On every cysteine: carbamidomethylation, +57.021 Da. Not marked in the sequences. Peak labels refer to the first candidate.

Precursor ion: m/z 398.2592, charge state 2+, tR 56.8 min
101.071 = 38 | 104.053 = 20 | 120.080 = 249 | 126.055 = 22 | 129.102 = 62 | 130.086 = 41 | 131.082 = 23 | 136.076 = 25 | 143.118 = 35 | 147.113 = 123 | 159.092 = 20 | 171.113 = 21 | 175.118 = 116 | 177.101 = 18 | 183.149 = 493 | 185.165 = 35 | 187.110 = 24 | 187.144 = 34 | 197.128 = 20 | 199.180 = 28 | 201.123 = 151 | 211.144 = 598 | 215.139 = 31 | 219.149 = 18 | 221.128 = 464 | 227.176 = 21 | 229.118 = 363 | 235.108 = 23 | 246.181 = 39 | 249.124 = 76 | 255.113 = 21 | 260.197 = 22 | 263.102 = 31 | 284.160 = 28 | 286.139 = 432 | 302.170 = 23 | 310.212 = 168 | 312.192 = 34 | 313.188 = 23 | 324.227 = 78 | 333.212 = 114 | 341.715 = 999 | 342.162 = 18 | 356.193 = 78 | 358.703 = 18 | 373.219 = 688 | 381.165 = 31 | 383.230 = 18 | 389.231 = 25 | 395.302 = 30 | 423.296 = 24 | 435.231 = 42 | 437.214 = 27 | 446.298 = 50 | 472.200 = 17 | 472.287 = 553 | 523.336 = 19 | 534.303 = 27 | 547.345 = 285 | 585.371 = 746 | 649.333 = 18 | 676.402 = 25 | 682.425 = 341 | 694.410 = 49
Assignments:
- y1 +R, 175.118
- y3 +PT, 373.219
- y4 +V, 472.287
- y5 +L, 585.371
- y6 +P, 682.425
- y6 2+, 341.715
- b2 +LP, 211.144
- b3 +L, 324.227
- b4 +V, 423.296
- y3-NH3, 356.193
- a2, 183.149
- a4, 395.302
- int(VP), 197.128
- int(PLV), 310.212
Best hit: LPLVPTR
Confidence: almost certain
Elemental formula: C37H66N10O9; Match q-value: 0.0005; Residues whose order the peaks leave open: P5-T6

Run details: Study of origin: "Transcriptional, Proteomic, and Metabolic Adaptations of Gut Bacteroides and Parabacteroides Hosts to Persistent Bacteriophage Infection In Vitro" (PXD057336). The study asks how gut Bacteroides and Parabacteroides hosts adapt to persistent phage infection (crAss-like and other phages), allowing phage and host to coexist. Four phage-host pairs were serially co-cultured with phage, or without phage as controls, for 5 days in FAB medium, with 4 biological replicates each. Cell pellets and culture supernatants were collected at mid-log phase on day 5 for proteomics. The protein sample was treated with trypsin for digestion. Which instrument and fragmentation? Orbitrap Exploris 480 and HCD.